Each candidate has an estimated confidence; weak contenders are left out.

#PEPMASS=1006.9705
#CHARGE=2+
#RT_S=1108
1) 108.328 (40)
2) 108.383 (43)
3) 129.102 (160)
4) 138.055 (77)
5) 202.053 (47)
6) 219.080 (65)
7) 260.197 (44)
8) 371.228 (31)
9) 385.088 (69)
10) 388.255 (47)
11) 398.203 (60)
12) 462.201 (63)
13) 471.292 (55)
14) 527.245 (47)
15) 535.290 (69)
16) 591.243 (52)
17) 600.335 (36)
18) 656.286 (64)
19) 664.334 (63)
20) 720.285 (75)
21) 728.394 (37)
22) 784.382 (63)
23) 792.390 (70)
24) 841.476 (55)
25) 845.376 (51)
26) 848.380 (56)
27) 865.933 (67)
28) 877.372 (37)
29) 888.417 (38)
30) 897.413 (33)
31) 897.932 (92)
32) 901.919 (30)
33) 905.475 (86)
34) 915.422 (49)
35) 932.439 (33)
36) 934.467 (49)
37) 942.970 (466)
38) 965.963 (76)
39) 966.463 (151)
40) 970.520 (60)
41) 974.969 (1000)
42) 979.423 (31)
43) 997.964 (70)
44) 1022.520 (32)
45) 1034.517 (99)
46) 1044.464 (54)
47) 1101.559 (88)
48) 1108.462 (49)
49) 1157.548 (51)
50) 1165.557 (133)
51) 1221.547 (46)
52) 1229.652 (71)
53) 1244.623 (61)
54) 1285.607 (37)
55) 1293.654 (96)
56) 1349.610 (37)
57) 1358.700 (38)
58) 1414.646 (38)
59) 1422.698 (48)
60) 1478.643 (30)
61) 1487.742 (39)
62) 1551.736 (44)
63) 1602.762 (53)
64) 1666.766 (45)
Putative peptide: AM[+15.9949]KDEEKMELQEM[+15.9949]QLK
Match probability: 50%
Runners-up: AM[+15.9949]KDEEKMEIQEM[+15.9949]QLK (50%)
Measured neutral mass: 2011.926 Da
Ion assignments under the best match: y1-H2O 129.102, b2 219.080, y2 260.197, y3-NH3 371.228, y3 388.255, b4-CH4SO 398.203, b4 462.201, y4-CH4SO 471.292, b5-CH4SO 527.245, y4 535.290, b5 591.243, y5-CH4SO 600.335, b6-CH4SO 656.286, y5 664.334, b6 720.285, y6-CH4SO 728.394, b7-CH4SO 784.382, y6 792.390, y7-CH4SO 841.476, b7 848.380, y14-CH4SO++ 865.933, b14++ 877.372, y14++ 897.932, y7 905.475, b8-CH4SO 915.422, y8-CH4SO 970.520, parent-CH4SO++ 974.969, b8 979.423, parent-H2O++ 997.964, y8 1034.517, b9-CH4SO 1044.464, y9-CH4SO 1101.559, b9 1108.462, b10-CH4SO 1157.548, y9 1165.557, b10 1221.547, y10-CH4SO 1229.652, b11-CH4SO 1285.607, y10 1293.654, b11 1349.610, y11-CH4SO 1358.700, b12-CH4SO 1414.646, y11 1422.698, b12 1478.643, y12-CH4SO 1487.742, y12 1551.736, y13-CH4SO 1602.762, y13 1666.766

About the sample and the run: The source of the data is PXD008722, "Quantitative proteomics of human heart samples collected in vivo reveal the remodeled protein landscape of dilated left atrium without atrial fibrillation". organism=Homo sapiens. Experimental condition: material: right atrium biopsy; clinical group: mitral valve regurgitation; fraction: 8. Proteins were digested with trypsin. Note that the data were acquired on Q Exactive with HCD fragmentation.